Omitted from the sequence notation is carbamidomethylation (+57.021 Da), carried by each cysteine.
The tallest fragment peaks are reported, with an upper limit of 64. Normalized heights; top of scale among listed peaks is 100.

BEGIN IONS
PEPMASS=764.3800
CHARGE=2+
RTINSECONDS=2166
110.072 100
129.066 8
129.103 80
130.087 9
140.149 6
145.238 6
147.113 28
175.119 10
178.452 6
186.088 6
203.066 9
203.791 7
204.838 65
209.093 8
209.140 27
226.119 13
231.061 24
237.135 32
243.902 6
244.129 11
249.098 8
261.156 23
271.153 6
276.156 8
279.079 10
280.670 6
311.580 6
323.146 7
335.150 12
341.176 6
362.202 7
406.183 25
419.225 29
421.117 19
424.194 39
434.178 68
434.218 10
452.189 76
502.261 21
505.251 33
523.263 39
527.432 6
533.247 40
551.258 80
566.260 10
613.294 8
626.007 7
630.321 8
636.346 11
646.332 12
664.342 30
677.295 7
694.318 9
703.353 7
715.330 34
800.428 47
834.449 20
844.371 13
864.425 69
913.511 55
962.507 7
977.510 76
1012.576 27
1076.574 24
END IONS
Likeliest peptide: EGQHVIGLQM[Oxidation]GTNK 99%
Calculated monoisotopic mass: 1526.7511 Da
Error: -3.7 ppm
Matched intensity: 75%
Backbone bonds with an ion: 9 of 13
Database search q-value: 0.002
Neutral mass: 1526.745 Da
Residues whose order the peaks leave open: E1-H4, G7-L8
Fragment assignments: immonium H at 110.072 | y1-H2O at 129.103 | y1-NH3 at 130.087 | y1 at 147.113 | int. GQ at 186.088 | int. HV-CO at 209.140 | int. HV at 237.135 | y2-NH3 at 244.129 | y2 at 261.156 | int. GQH at 323.146 | y3 at 362.202 | y4 at 419.225 | a4 at 424.194 | b4-H2O at 434.178 | b4 at 452.189 | y5-CH4SO at 502.261 | a5 at 523.263 | b5-H2O at 533.247 | b5 at 551.258 | y5 at 566.260 | y6-CH4SO at 630.321 | a6 at 636.346 | b6-H2O at 646.332 | b6 at 664.342 | y6-NH3 at 677.295 | y6 at 694.318 | b7-H2O at 703.353 | y8-CH4SO at 800.428 | b8 at 834.449 | y8 at 864.425 | y9-CH4SO at 913.511 | b9 at 962.507 | y9 at 977.510 | y10-CH4SO at 1012.576 | y10 at 1076.574

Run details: Protease: trypsin. The peptides were measured on Q Exactive.